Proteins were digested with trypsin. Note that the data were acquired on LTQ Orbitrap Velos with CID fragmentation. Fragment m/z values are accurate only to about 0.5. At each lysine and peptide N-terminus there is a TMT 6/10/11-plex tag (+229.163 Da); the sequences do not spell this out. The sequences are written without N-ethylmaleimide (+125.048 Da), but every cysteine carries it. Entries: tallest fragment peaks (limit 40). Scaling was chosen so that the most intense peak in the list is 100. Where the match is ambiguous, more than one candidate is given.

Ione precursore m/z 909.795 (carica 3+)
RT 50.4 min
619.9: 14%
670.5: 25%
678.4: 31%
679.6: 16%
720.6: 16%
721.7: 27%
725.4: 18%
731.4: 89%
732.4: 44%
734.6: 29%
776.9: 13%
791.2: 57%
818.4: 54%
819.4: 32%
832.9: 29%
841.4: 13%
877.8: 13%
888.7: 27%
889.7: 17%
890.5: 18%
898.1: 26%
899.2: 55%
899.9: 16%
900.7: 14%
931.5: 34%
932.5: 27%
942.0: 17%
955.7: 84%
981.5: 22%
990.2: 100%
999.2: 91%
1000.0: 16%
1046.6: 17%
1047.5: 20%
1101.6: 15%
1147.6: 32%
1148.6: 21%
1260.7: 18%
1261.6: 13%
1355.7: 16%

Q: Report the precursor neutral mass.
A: Mass (neutral) 2726.363 Da, computed as (m/z − 1.00728) × 3.

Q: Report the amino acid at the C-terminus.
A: Lysine (K)

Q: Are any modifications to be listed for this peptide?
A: No, none to report.

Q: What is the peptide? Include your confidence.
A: EVCVSGGDHTQLTDLSPEEK
Confidence: 0.99
Also possible: none in contention

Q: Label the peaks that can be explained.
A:
m/z 619.9: b9 2+
m/z 670.5: b10 2+
m/z 725.4: b11-H2O 2+
m/z 731.4: y4
m/z 732.4: y4 13C
m/z 734.6: b11 2+
m/z 791.2: b12 2+
m/z 818.4: y5
m/z 819.4: y5 13C
m/z 841.4: b13 2+
m/z 899.2: b14 2+
m/z 899.9: y14 2+
m/z 931.5: y6
m/z 955.7: b15 2+
m/z 999.2: b16 2+
m/z 1046.6: y7
m/z 1047.5: b17 2+
m/z 1101.6: b8
m/z 1147.6: y8
m/z 1148.6: y8 13C
m/z 1260.7: y9
m/z 1261.6: y9 13C

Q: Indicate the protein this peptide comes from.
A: A-kinase anchor protein 12 (Akap12, Q9WTQ5), residues 452 to 471.